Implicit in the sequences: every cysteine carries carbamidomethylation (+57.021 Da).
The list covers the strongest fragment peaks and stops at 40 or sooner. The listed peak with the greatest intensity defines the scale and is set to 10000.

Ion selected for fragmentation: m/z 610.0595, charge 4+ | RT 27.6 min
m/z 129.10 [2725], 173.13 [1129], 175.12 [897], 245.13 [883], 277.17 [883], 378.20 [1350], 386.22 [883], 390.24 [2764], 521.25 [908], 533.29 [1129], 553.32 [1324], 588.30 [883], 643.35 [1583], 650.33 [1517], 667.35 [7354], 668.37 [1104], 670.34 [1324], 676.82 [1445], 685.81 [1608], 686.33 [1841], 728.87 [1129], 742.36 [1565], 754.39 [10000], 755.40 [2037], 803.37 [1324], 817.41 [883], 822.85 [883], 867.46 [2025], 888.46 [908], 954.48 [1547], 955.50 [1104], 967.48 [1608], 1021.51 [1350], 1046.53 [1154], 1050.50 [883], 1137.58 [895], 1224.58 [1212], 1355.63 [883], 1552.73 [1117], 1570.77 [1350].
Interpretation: KSMSSSSSRPFTSLSLSGGYSKR - probable, 90%
PTMs: none | Chemical formula: C102H169N31O36S | Share of listed intensity explained: 53% | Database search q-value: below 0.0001 | Protein: IF rod domain-containing protein (LOC109047310, A0A8C2BDE3) | Location: 11-33 | Taxon: Cyprinus carpio | Order not fixed by the main ion series: K1-S5, S6-S13, S21-K22
Fragment ions: {"y1 +R": 175.12, "y3 +SK": 390.24, "y4 +Y": 553.32, "y6 +GG": 667.35, "y7 +S": 754.39, "y8 +L": 867.46, "b5": 521.25, "b13^2": 685.81, "b14^2 +L": 742.36, "b15 +S": 1570.77, "y6-NH3": 650.33, "y11-NH3": 1137.58, "b13-H2O^2": 676.82, "b15-H2O": 1552.73, "PF internal": 245.13}

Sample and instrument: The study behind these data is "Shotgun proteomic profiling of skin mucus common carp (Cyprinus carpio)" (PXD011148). Organism(s): Cyprinus carpio. Conditions of this sample: material: skin mucus; treatment: Ichthyophthirius multifiliis exposure by cohabitation; time: 1 day post-exposure; group: exposed 1 day. The digesting enzyme was trypsin. The peptides were measured on TripleTOF 5600.